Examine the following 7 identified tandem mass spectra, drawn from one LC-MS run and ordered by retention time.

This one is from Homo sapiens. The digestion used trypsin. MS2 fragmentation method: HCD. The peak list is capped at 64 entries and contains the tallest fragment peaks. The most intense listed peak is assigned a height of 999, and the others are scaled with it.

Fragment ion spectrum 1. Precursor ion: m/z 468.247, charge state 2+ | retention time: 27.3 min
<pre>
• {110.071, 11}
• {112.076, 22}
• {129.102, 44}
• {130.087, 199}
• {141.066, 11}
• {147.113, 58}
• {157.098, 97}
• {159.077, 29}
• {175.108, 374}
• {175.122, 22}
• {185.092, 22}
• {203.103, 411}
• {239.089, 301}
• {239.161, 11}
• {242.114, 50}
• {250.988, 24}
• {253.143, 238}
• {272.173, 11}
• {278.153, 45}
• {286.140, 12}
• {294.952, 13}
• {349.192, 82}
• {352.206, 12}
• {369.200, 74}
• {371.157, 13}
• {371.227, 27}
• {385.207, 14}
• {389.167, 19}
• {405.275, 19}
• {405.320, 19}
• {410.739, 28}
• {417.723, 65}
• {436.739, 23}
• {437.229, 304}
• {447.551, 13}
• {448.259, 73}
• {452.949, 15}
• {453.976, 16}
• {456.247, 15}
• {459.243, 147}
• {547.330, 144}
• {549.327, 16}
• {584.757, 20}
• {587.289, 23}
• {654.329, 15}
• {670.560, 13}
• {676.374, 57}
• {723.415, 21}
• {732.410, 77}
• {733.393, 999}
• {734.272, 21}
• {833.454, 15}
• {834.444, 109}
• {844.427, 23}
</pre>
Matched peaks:
147.113 → y1 +K
278.153 → y2 +M
349.192 → y3 +A
448.259 → y4 +V
547.330 → y5 +V
676.374 → y6 +Q(+0.98)
733.393 → y7 +G
834.444 → y8 +T
417.723 → y8²⁺
203.103 → b2 +TT
389.167 → b4 +GQ(+0.98)
129.102 → y1-H2O
130.087 → y1-NH3
185.092 → b2-H2O
242.114 → b3-H2O
371.157 → b4-H2O
175.108 → a2
459.243 → p-H2O²⁺
141.066 → int. TG-H2O
159.077 → int. TG
286.140 → int. GQ(+0.98)V
385.207 → int. GQ(+0.98)VV
Putative peptide: TTGQ(+0.98)VVAMK
Posterior probability: 99%
Intensity explained: 66%
Bond coverage: 8 of 8

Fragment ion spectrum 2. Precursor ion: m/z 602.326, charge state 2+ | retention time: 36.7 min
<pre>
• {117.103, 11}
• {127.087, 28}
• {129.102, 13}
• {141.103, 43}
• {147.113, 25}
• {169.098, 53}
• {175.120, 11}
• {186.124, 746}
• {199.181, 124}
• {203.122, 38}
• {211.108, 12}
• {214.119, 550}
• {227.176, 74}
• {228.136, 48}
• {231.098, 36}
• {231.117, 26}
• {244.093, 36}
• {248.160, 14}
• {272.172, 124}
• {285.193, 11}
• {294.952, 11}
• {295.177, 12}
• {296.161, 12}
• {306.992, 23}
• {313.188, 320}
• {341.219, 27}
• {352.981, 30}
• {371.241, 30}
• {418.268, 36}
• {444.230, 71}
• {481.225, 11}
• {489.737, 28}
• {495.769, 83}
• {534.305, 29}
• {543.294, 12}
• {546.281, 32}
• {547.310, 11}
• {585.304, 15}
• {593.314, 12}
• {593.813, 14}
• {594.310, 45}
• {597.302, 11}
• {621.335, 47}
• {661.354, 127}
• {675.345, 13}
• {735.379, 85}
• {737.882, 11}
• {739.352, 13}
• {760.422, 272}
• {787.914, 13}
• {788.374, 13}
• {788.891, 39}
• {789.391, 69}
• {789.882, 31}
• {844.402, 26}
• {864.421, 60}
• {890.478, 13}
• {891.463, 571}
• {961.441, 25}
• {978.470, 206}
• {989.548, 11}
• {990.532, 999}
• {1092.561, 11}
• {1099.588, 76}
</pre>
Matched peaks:
147.113 → y1 +K
248.160 → y2 +T
418.268 → y4 +GL
547.310 → y5 +Q(+0.98)
661.354 → y6 +N
760.422 → y7 +V
891.463 → y8 +M
990.532 → y9 +V
495.769 → y9²⁺
214.119 → b2 +NV
313.188 → b3 +V
444.230 → b4 +M
543.294 → b5 +V
129.102 → y1-H2O
295.177 → b3-H2O
296.161 → b3-NH3
186.124 → a2
285.193 → a3
593.314 → p-H2O²⁺
593.813 → p-NH3²⁺
203.122 → int. VM-CO
231.117 → int. VM
244.093 → int. NQ(+0.98)
Putative peptide: NVVMVNQ(+0.98)GLTK
Posterior probability: 95%
Close rivals: NVVMVN(+0.98)QGLTK - 5%
Positional isomers that this scan does not fully resolve.
Intensity explained: 71%
Bond coverage: 8 of 10

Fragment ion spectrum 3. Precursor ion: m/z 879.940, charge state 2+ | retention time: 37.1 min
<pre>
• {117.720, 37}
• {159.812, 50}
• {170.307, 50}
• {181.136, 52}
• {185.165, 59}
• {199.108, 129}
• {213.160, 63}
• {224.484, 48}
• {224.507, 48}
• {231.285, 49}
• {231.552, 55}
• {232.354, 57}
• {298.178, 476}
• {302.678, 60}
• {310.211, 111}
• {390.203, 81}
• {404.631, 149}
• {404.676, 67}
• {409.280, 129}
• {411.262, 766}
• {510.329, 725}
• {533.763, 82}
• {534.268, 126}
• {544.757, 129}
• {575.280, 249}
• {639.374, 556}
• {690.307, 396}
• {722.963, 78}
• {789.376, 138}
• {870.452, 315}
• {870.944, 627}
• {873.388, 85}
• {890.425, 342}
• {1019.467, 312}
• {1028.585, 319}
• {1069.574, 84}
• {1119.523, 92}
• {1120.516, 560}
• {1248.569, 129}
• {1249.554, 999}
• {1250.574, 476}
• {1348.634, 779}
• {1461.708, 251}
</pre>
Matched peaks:
390.203 → y3 +NEK
575.280 → y5 +NA
690.307 → y6 +D
789.376 → y7 +V
890.425 → y8 +T
1019.467 → y9 +Q(+0.98)
1120.516 → y10 +T
1249.554 → y11 +E
1348.634 → y12 +V
1461.708 → y13 +L
199.108 → b2 +TP
298.178 → b3 +V
411.262 → b4 +L
510.329 → b5 +V
639.374 → b6 +E
1069.574 → b10
873.388 → y8-NH3
870.944 → p-H2O²⁺
185.165 → int. VL-CO
213.160 → int. VL
310.211 → int. PVL
409.280 → int. PVLV
Putative peptide: TPVLVETQ(+0.98)TVDNANEK
Posterior probability: 99%
Intensity explained: 76%
Bond coverage: 11 of 15

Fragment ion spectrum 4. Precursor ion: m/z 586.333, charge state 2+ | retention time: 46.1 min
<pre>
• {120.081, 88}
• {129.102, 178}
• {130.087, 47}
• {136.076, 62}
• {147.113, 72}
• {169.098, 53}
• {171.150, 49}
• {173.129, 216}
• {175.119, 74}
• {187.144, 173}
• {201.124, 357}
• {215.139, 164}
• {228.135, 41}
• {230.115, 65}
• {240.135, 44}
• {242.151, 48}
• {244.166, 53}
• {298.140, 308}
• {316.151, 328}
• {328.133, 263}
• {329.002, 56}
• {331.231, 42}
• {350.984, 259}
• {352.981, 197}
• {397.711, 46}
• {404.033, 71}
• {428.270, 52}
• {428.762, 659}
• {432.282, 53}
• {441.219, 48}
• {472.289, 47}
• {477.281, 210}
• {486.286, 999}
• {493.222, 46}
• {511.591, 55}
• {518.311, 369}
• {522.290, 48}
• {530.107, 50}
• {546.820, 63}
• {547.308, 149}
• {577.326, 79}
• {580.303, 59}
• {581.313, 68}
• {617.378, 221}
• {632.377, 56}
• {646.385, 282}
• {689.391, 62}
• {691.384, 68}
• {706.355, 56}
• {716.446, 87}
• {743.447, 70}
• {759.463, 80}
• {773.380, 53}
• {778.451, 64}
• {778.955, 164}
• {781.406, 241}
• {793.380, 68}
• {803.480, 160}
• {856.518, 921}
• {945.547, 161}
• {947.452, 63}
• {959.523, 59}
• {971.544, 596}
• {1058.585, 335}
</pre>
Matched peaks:
147.113 → y1 +K
331.231 → y3 +LA
432.282 → y4 +T
547.308 → y5 +N(+0.98)
646.385 → y6 +V
759.463 → y7 +I
856.518 → y8 +P
428.762 → y8²⁺
971.544 → y9 +D
1058.585 → y10 +S
201.124 → b2 +LS
316.151 → b3 +D
129.102 → y1-H2O
130.087 → y1-NH3
298.140 → b3-H2O
173.129 → a2
577.326 → p-H2O²⁺
187.144 → int. TL-CO
215.139 → int. TL
Putative peptide: LSDPIVN(+0.98)TLAK
Posterior probability: 99%
Intensity explained: 49%
Bond coverage: 9 of 10

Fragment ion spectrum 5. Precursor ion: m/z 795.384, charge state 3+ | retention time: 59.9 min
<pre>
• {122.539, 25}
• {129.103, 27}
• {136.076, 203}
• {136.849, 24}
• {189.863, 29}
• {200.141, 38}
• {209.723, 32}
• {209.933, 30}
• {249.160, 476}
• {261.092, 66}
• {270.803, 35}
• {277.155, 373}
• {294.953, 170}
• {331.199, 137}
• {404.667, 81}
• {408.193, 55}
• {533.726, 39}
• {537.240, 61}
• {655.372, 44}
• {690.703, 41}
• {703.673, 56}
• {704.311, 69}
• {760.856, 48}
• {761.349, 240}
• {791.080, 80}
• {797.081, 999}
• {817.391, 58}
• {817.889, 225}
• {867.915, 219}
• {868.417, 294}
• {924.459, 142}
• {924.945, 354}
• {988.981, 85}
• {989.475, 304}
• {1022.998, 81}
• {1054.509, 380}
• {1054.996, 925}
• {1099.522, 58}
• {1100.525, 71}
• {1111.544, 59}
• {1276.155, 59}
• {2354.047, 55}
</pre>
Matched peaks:
331.199 → y3 +PSK
704.311 → y11²⁺
760.856 → y12²⁺ +I
817.391 → y13²⁺ +L
867.915 → y14²⁺ +T
924.459 → y15²⁺ +L
988.981 → y16²⁺ +E
1054.509 → y17²⁺ +M
277.155 → b2 +YL
408.193 → b3 +M
537.240 → b4 +E
129.103 → y1-H2O
868.417 → b14-H2O²⁺
249.160 → a2
136.076 → immonium Y
Putative peptide: YLMELTLIDYDM(+15.99)VHYHPSK
Posterior probability: 90%
Intensity explained: 38%
Bond coverage: 8 of 18

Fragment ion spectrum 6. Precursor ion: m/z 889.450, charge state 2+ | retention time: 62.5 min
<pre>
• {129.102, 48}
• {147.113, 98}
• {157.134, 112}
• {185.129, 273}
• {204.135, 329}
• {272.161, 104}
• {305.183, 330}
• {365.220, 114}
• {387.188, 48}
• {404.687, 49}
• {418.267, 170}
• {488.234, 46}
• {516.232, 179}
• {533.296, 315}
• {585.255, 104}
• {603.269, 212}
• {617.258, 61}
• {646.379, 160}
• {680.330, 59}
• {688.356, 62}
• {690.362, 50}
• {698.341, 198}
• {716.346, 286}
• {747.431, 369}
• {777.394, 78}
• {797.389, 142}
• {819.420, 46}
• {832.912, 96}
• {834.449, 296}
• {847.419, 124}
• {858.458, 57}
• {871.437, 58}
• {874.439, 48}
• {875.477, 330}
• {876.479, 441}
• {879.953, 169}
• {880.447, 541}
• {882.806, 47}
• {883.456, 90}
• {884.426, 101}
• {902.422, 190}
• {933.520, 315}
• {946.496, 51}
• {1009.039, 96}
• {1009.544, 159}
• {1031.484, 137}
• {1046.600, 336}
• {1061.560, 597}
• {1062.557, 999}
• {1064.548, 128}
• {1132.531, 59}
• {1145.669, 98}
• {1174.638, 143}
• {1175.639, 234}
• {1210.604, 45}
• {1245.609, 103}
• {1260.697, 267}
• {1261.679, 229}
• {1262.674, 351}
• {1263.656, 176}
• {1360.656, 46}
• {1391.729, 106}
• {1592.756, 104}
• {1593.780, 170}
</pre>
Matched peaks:
147.113 → y1 +K
204.135 → y2 +G
305.183 → y3 +T
418.267 → y4 +L
533.296 → y5 +D
646.379 → y6 +L
747.431 → y7 +T
876.479 → y8 +Q(+0.98)
1062.557 → y9 +W
1175.639 → y10 +L
1262.674 → y11 +S
1391.729 → y12 +E
1593.780 → y14 +SD
797.389 → y14²⁺
832.912 → y15²⁺ +A
185.129 → b2 +LA
272.161 → b3 +S
387.188 → b4 +D
516.232 → b5 +E
603.269 → b6 +S
716.346 → b7 +L
902.422 → b8 +W
1031.484 → b9 +Q(+0.98)
1132.531 → b10 +T
1245.609 → b11 +L
1360.656 → b12 +D
129.102 → y1-H2O
858.458 → y8-H2O
585.255 → b6-H2O
698.341 → b7-H2O
884.426 → b8-H2O
157.134 → a2
688.356 → a7
874.439 → a8
880.447 → p-H2O²⁺
Putative peptide: LASDESLWQ(+0.98)TLDLTGK
Posterior probability: 99%
Intensity explained: 62%
Bond coverage: 15 of 15

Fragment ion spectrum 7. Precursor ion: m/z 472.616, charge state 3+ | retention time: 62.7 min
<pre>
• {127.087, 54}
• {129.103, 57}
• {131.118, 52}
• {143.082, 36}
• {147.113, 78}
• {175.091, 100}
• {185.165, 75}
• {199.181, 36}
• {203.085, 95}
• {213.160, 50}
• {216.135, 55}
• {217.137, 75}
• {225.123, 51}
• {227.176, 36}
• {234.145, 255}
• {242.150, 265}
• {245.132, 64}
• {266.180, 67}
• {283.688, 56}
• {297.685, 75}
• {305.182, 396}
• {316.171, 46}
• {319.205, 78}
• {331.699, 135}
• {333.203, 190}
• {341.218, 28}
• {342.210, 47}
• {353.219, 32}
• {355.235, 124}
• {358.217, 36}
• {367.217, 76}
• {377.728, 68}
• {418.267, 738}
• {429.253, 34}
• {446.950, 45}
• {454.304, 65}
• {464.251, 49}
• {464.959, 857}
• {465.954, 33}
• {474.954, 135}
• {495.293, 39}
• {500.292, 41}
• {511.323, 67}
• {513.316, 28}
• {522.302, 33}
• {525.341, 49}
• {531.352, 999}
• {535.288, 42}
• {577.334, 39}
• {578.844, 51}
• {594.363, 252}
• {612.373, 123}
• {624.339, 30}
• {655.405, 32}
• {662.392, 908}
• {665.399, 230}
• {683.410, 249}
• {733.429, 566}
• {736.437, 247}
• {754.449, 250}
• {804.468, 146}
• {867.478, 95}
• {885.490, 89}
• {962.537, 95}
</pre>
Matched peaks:
147.113 → y1 +K
234.145 → y2 +S
305.182 → y3 +A
418.267 → y4 +L
531.352 → y5 +L
266.180 → y5²⁺
662.392 → y6 +M
331.699 → y6²⁺
733.429 → y7 +A
367.217 → y7²⁺
804.468 → y8 +A
962.537 → y10 +GT
242.150 → b2 +LQ
355.235 → b3 +L
454.304 → b4 +V
511.323 → b5 +G
612.373 → b6 +T
683.410 → b7 +A
754.449 → b8 +A
885.490 → b9 +M
129.103 → y1-H2O
216.135 → y2-H2O
358.217 → y7-H2O²⁺
522.302 → y11-H2O²⁺
578.844 → y12-H2O²⁺
225.123 → b2-NH3
594.363 → b6-H2O
665.399 → b7-H2O
736.437 → b8-H2O
867.478 → b9-H2O
143.082 → int. AA
175.091 → int. AM-CO
185.165 → int. LV-CO
199.181 → int. LL-CO
203.085 → int. AM
213.160 → int. LV
217.137 → int. ML-CO
227.176 → int. LL
245.132 → int. ML
316.171 → int. AML
341.218 → int. QLV
429.253 → int. AMLL
Putative peptide: LQLVGTAAMLLASK
Posterior probability: 99%
Intensity explained: 78%
Bond coverage: 12 of 13